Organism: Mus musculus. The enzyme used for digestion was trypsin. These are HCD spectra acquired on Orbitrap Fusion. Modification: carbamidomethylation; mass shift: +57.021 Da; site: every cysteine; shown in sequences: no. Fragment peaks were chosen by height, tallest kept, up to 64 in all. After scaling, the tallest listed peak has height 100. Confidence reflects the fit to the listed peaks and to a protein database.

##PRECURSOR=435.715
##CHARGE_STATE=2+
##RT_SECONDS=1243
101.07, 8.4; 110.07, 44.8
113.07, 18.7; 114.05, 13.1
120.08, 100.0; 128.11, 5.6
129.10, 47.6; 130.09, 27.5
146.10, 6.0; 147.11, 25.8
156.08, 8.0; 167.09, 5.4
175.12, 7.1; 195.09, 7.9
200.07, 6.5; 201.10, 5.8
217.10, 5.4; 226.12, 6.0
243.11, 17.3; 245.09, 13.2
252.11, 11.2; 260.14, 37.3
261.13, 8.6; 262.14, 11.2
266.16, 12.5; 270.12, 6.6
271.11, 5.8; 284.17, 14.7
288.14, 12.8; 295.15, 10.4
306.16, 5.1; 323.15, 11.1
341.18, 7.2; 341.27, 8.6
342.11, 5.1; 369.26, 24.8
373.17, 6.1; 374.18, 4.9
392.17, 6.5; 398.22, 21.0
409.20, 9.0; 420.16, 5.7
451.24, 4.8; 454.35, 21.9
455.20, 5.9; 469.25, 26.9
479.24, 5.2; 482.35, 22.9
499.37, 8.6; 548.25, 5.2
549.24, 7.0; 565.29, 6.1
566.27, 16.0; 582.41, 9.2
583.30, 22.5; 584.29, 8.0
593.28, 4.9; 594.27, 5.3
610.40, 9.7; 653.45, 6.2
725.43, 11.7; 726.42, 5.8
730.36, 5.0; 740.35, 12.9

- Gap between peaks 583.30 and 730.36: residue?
  The two peaks differ by 147.06; this matches phenylalanine (F), residue mass 147.07.

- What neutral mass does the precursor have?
  That works out to 869.415 Da: (m/z − 1.00728) × 2.

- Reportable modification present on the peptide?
  Yes. What should be reported: an acetaldehyde adduct on the N-terminus.

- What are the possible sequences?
  [Delta:H(2)C(2)]-NFNAGGHK
Reliability: probable

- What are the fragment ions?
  {"y1": 147.11, "y2": 284.17, "y4": 398.22, "y5": 469.25, "y6": 583.30, "y7": 730.36, "b2": 288.14, "y1-H2O": 129.10, "y1-NH3": 130.09, "y2-H2O": 266.16, "y6-NH3": 566.27, "b2-H2O": 270.12, "b2-NH3": 271.11, "b4-H2O": 455.20, "a1": 113.07, "a2": 260.14, "a3": 374.18, "internal GH-CO": 167.09, "internal GH": 195.09, "internal GGH": 252.11, "internal AGGH": 323.15, "Imm-H": 110.07, "Imm-F": 120.08}

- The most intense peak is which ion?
  The ion at m/z 120.08 is Imm-F, corresponding to the immonium ion of phenylalanine.

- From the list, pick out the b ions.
  b2.